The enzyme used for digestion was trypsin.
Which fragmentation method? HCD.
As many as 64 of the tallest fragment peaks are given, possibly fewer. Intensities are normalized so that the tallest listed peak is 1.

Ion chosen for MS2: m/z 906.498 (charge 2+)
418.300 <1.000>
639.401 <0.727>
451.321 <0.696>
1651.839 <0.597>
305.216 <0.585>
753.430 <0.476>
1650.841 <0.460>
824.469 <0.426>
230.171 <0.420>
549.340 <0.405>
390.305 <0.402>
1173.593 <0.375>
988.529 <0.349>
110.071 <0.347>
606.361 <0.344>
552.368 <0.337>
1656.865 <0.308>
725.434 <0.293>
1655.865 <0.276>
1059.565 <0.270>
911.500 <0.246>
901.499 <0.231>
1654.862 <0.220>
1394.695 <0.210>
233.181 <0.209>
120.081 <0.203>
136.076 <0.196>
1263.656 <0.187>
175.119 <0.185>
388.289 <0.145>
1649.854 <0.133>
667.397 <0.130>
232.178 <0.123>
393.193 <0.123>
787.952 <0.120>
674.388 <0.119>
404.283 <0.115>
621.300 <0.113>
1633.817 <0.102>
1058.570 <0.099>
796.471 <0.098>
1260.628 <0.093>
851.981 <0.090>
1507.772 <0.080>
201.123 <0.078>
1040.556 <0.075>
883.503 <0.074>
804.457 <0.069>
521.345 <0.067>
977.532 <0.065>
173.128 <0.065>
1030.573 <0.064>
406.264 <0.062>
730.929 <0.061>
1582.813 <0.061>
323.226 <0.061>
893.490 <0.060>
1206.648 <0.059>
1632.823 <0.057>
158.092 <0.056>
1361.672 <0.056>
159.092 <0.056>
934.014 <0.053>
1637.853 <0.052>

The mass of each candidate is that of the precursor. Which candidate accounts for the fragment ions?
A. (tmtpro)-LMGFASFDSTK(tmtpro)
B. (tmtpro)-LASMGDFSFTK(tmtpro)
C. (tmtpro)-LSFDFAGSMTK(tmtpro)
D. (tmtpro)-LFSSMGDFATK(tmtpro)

A. Count of matched b and y ions: 18 for A, 6 for B, 6 for C and 6 for D.

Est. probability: 99%
Labelled peaks:
ion	m/z
F immonium	120.081
whole tag	305.216
a1+	390.305
b1+	418.300
y1+	451.321
a2+	521.345
b2+	549.340
y2+	552.368
b3+	606.361
y3+	639.401
a4+	725.434
b4+	753.430
a5+	796.471
b5+	824.469
a6+	883.503
b6-H2O+	893.490
y5+	901.499
b6+	911.500
y6+	988.529
a7+	1030.573
b7-H2O+	1040.556
b7+	1058.570
y7+	1059.565
b8+	1173.593
b9+	1260.628
y9+	1263.656
b10+	1361.672
y10+	1394.695